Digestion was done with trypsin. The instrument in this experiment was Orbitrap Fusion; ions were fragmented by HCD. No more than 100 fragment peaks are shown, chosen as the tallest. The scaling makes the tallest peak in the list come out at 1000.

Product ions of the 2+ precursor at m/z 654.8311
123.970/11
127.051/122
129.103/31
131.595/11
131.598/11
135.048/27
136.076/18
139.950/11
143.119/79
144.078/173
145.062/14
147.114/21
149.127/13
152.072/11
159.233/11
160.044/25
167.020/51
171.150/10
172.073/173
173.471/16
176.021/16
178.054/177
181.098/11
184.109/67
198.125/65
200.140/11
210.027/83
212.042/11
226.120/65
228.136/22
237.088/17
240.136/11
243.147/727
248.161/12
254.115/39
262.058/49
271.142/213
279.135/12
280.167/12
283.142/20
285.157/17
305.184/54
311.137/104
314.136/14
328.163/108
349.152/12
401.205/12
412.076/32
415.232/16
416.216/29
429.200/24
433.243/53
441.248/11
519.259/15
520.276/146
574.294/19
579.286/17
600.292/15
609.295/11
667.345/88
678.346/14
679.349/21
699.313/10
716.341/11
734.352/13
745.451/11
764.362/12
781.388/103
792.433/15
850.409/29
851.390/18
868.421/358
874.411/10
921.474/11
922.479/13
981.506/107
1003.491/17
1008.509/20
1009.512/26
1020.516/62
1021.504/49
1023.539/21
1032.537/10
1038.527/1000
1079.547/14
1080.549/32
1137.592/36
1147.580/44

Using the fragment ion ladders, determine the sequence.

The precursor sits at m/z 654.8311 with charge 2+, so the neutral mass is 1307.648 Da.

We read the y series from the C-terminus, starting from water plus a proton (19.018):
y1 147.114: +128.096 = K
y2 248.161: +101.047 = T
y3 305.184: +57.023 = G
y4 433.243: +128.059 = Q
y5 520.276: +87.033 = S
y6 667.345: +147.069 = F
y7 781.388: +114.043 = N
y8 868.421: +87.033 = S
y9 981.506: +113.085 = L/I
y10 1038.527: +57.021 = G
y11 1137.592: +99.065 = V
From: last y ion; to: whole peptide (MH+); difference: 171.06 = N with the terminal +57.02

b ions read from the N-terminal end; the starting point is a proton (1.007):
b1 172.073: +171.066 = N with the terminal +57.02
b2 271.142: +99.069 = V
b3 328.163: +57.021 = G
b4 441.248: +113.085 = L/I

The assignment is [Carbamidomethyl]-NVGLSNFSQGTK, and calculation gives its mass as 1307.647 Da. The steps do not tell L from I, so the letters chosen there are not shown by the ladders.

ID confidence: good, 85%
What each peak is: {"129.103": "y1-H2O", "144.078": "a1", "147.114": "y1", "172.073": "b1", "243.147": "a2", "248.161": "y2", "254.115": "b2-NH3", "271.142": "b2", "305.184": "y3", "311.137": "b3-NH3", "328.163": "b3", "349.152": "int(SNF)", "415.232": "y4-H2O", "416.216": "y4-NH3", "433.243": "y4", "441.248": "b4", "520.276": "y5", "667.345": "y6", "764.362": "y7-NH3", "781.388": "y7", "850.409": "y8-H2O", "851.390": "y8-NH3", "868.421": "y8", "981.506": "y9", "1020.516": "y10-H2O", "1021.504": "y10-NH3", "1038.527": "y10", "1137.592": "y11"}